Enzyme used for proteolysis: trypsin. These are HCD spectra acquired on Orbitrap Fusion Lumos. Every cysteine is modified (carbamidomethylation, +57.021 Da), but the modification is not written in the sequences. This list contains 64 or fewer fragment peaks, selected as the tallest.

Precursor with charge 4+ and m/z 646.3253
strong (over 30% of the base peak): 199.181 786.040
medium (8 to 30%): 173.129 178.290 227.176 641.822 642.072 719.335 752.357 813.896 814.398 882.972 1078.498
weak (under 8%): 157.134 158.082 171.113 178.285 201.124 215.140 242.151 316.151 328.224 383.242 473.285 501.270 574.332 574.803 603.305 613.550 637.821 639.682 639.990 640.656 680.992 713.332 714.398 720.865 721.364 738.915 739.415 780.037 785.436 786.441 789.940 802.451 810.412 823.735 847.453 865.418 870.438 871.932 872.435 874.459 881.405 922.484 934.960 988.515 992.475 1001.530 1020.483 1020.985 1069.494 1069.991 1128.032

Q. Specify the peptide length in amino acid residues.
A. It has 23 residues.

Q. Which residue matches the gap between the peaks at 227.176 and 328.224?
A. The separation is 101.048, consistent with threonine (T) at residue mass 101.048.

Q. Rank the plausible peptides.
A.
  IITVDGDEIGEHQGLMYHTLGQR (confidence 99%)

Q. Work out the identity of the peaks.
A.
171.113,internal IG
173.129,internal TV-CO
199.181,a2
201.124,internal TV
215.140,internal IT
227.176,b2
316.151,internal TVD
328.224,b3
473.285,y4
574.332,y5
641.822,precursor-H2O⁴⁺
642.072,precursor-NH3⁴⁺
680.992,y18³⁺
719.335,y19³⁺
720.865,y12²⁺
721.364,y12²⁺ isotope
752.357,y20³⁺
786.040,y21³⁺
813.896,y14²⁺
814.398,y14²⁺ isotope
823.735,y22³⁺
870.438,y15²⁺
874.459,y7
934.960,y16²⁺
992.475,y17²⁺
1020.985,y18²⁺
1069.494,y19-H2O²⁺
1069.991,y19-NH3²⁺
1078.498,y19²⁺
1128.032,y20²⁺